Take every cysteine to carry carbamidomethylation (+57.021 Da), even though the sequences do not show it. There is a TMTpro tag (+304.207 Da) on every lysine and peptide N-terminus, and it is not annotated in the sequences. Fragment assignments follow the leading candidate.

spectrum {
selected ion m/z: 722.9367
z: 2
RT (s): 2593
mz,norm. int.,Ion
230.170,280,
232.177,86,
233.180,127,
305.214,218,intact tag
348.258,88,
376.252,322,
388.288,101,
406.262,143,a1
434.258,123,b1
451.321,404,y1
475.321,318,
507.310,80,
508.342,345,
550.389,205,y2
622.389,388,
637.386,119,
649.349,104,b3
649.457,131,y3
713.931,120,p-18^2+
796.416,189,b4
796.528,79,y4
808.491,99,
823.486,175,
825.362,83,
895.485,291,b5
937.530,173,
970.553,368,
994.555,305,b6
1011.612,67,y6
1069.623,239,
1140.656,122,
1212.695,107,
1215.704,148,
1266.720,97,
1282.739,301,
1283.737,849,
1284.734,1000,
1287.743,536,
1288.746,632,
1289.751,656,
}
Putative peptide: ENTFVVK (prob. 98%)
Explained intensity: 23%; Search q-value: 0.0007; Source protein: SH2B adapter protein 1 (Sh2b1, Q91ZM2); Location: 341-347; Species: Mus musculus; Observed mass: 1443.859 Da

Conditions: The sample originates from Mus musculus. Cleavage enzyme: trypsin. The fragmentation method was HCD.